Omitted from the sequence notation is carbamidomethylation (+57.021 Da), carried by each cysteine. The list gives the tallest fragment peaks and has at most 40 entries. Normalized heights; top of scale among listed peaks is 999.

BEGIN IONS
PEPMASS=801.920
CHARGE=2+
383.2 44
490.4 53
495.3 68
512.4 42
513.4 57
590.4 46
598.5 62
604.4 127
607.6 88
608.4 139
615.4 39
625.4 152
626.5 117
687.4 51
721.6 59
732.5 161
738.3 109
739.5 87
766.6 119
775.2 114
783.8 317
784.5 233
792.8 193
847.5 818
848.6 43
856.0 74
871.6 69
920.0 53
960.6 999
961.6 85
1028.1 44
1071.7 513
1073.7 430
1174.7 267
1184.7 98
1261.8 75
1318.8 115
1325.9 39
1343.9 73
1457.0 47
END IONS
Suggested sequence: LGNGSTIIDQNTEIK
Match confidence: 0.99
Mods: none; Chemical formula: C67H115N19O26; From protein: Serine-aspartate repeat-containing protein E (sdrE, O86489); Position in protein: 481-495; Species: Staphylococcus aureus; Measured neutral mass: 1601.825 Da; Order taken from the database: L1-N3, T12-E13
Marked peaks: 490.4 = y4 | 512.4 = b6-H2O | 513.4 = b6-NH3 | 604.4 = y5 | 615.4 = a7 | 625.4 = b7-H2O | 732.5 = y6 | 792.8 = parent-H2O²⁺ | 847.5 = y7 | 848.6 = y7+i | 871.6 = b9 | 960.6 = y8 | 961.6 = y8+i | 1073.7 = y9 | 1174.7 = y10 | 1261.8 = y11 | 1318.8 = y12 | 1325.9 = b13-H2O | 1343.9 = b13 | 1457.0 = b14

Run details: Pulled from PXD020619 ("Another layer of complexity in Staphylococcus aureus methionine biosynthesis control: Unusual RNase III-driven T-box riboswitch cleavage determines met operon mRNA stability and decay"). Sample species: Staphylococcus aureus subsp. aureus str. Newman. Sample conditions: strain: Newman; material: cells; medium: chemically defined medium without methionine; treatment: methionine addition after methionine deprivation; dose: 10 mM methionine. The protease here was trypsin. Fragment m/z values are accurate only to about 0.5.